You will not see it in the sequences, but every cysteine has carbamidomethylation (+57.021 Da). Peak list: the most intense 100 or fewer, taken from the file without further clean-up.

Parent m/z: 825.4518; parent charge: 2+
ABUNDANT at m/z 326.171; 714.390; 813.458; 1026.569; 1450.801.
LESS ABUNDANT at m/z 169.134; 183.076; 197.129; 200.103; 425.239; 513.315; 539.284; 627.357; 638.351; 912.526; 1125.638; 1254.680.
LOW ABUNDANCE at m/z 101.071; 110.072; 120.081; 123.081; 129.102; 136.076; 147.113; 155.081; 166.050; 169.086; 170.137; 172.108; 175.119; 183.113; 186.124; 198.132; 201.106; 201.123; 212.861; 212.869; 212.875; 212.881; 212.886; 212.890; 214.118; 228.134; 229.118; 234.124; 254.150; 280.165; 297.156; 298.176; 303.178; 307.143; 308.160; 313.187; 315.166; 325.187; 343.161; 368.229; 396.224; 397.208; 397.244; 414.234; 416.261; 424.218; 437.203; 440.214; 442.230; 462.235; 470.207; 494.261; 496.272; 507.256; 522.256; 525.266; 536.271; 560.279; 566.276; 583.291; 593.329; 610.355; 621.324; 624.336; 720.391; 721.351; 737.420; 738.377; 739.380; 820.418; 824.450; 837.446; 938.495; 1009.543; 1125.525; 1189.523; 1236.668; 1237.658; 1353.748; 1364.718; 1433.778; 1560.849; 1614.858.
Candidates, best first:
#1 AQPVEVNVVSNPIQR (99%)
PTMs: none
Monoisotopic mass: 1648.8897 Da
Precursor mass error: -0.4 ppm
Share of listed intensity explained: 87%
Bond coverage: 13 of 14
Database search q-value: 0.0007
Measured neutral mass: 1648.889 Da
Order not fixed by the main ion series: A1-Q2
Peak labels:
101.07: imm(Q)
169.13: PV-CO internal
170.14: PV-CO internal 13C
172.11: a2
175.12: y1
183.08: b2-NH3
186.12: VN-CO internal
197.13: PV internal
198.13: PV internal 13C
200.10: b2
201.11: b2 13C
201.12: VE-CO internal
214.12: VN internal
229.12: VE internal
297.16: b3
303.18: y2
308.16: PVE-H2O internal
313.19: VNV internal
325.19: QPV internal
326.17: PVE internal
343.16: EVN internal
368.23: a4
396.22: b4
416.26: y3
425.24: PVEV internal
442.23: VEVN internal
507.26: b5-H2O
513.32: y4
525.27: b5
539.28: PVEVN internal
624.34: b6
627.36: y5
638.35: PVEVNV internal
714.39: y6
721.35: b7-NH3
738.38: b7
813.46: y7
820.42: b8-NH3
837.45: b8
912.53: y8
1009.54: y9-NH3
1026.57: y9
1125.64: y10
1236.67: y11-H2O
1237.66: y11-NH3
1254.68: y11
1353.75: y12
1433.78: y13-NH3
1450.80: y13
1560.85: y14-H2O

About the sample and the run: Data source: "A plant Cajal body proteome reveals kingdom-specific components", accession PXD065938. The origin of the sample is Nicotiana benthamiana. Conditions of this sample: material: leaf; extract: streptavidin-enriched biotinylated proteins; treatment: biotin labelling; method: Q Exactive HF, top7; pooled peak list. Cleavage enzyme: trypsin. Fragment peaks have been charge-reduced to 1+ wherever their charge could be determined.